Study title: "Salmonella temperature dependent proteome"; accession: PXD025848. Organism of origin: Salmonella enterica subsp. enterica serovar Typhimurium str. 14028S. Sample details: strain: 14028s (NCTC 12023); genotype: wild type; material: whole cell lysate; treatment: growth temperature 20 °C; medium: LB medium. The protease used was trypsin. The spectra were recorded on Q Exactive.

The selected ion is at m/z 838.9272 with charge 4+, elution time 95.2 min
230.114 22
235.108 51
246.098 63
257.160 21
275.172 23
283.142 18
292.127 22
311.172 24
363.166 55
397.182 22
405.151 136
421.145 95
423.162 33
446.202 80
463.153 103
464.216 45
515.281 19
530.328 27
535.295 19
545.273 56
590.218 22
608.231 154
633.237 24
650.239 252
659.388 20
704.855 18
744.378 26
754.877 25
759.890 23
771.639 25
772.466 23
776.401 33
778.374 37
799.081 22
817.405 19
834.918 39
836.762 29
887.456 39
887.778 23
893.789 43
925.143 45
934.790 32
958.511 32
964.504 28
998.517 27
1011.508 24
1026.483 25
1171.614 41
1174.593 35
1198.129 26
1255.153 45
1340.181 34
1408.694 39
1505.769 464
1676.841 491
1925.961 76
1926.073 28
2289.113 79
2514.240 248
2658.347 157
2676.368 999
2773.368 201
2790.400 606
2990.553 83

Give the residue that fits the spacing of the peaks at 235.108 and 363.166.
A difference of 128.058 is observed; it matches glutamine (Q), residue mass 128.059.

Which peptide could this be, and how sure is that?
AYQTVNPANNQLIKEYPPHTDADIEAALQK
Assignment confidence: 0.99
Alternatives: nothing close

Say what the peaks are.
230.114 int. QT, 235.108 b2, 257.160 y5-NH3++, 275.172 y2, 283.142 int. NPA, 292.127 int. YQ, 311.172 int. VNP, 363.166 b3, 397.182 int. NPAN, 446.202 b4-H2O, 464.216 b4, 530.328 y5, 545.273 b5-H2O, 704.855 y13++, 744.378 y14-H2O++, 772.466 y7, 834.918 y15++, 836.762 y22+++, 958.511 y9, 1011.508 y18-NH3++, 1174.593 y11, 1408.694 y13, 1505.769 y14, 1676.841 prec++, 1925.961 y17, 2658.347 y24-H2O, 2676.368 y24, 2773.368 y25-NH3, 2790.400 y25, 2990.553 y27

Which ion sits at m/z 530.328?
What appears at m/z 530.328 is y5, namely the last 5 residues (AALQK), charge 1+.

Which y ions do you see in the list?
y2, y5, y7, y9, y11, y13, y14, y15, y17, y22, y24, y25 and y27.

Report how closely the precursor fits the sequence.
Theory gives m/z 838.9257; the error is then +1.8 ppm.